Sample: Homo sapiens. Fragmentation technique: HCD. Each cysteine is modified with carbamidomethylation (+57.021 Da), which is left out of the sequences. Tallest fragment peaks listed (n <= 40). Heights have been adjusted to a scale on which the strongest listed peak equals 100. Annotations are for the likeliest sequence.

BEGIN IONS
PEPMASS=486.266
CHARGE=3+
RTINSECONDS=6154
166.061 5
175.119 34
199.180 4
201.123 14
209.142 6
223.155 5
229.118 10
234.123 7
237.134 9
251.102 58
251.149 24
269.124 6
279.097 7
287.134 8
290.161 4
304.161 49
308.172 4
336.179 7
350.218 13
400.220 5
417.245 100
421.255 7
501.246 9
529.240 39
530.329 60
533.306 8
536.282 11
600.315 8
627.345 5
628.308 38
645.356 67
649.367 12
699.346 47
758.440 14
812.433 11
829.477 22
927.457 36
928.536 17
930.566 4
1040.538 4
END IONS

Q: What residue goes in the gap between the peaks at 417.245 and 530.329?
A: gap=113.084; residue=leucine or isoleucine (L/I); residue mass=113.084

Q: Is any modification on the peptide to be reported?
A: No, none.

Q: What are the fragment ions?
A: {"175.119": "y1", "201.123": "internal LD-CO", "223.155": "internal LH-CO", "229.118": "internal LD", "237.134": "internal HV", "251.102": "a2", "251.149": "internal LH", "279.097": "b2", "287.134": "y2-NH3", "304.161": "y2", "308.172": "internal HVA", "350.218": "internal LHV", "400.220": "y3-NH3", "417.245": "y3", "421.255": "internal LHVA", "501.246": "a4", "529.240": "b4", "530.329": "y4", "533.306": "y9²⁺", "600.315": "a5", "627.345": "y5-H2O", "628.308": "b5", "645.356": "y5", "699.346": "b6", "758.440": "y6", "812.433": "b7", "829.477": "y7", "927.457": "b8", "1040.538": "b9"}

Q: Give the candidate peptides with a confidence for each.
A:
- DYLHVALDLLER | high, 99%

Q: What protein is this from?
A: Myeloperoxidase (MPO, P05164), residues 117 to 128.

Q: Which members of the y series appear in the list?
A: y1, y2, y3, y4, y5, y6, y7 and y9.

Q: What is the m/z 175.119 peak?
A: Peak m/z 175.119 -> y1: the last residue (R), charge 1+.